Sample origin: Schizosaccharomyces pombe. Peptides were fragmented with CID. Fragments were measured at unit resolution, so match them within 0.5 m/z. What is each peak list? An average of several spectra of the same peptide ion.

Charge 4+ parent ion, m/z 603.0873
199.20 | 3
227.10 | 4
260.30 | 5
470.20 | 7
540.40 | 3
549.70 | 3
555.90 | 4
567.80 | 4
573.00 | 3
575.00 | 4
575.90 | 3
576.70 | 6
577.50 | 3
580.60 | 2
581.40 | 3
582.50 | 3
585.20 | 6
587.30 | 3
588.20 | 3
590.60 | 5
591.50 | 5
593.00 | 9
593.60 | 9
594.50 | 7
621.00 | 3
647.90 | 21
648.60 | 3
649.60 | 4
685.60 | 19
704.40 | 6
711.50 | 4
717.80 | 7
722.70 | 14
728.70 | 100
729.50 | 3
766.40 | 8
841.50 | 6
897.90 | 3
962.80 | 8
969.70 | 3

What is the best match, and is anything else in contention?
1. LLEIFEEKPTVVEKPNAPDLK: confident

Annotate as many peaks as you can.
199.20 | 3 a(2)
227.10 | 4 b(2)
260.30 | 5 y(2)
470.20 | 7 unknown
540.40 | 3 unknown
549.70 | 3 unknown
555.90 | 4 unknown
567.80 | 4 unknown
573.00 | 3 unknown
575.00 | 4 unknown
575.90 | 3 unknown
576.70 | 6 unknown
577.50 | 3 unknown
580.60 | 2 unknown
581.40 | 3 unknown
582.50 | 3 unknown
585.20 | 6 unknown
587.30 | 3 unknown
588.20 | 3 unknown
590.60 | 5 unknown
591.50 | 5 unknown
593.00 | 9 unknown
593.60 | 9 unknown
594.50 | 7 unknown
621.00 | 3 unknown
647.90 | 21 y(17)^3+
648.60 | 3 unknown
649.60 | 4 unknown
685.60 | 19 y(18)^3+
704.40 | 6 y(13)^2+
711.50 | 4 unknown
717.80 | 7 unknown
722.70 | 14 y(19)-H2O^3+
728.70 | 100 y(19)^3+
729.50 | 3 unknown
766.40 | 8 unknown
841.50 | 6 unknown
897.90 | 3 unknown
962.80 | 8 unknown
969.70 | 3 b(17)^2+

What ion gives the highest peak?
At m/z 728.70 the ion is y(19)^3+, which denotes the last 19 residues (EIFEEKPTVVEKPNAPDLK), charge 3+.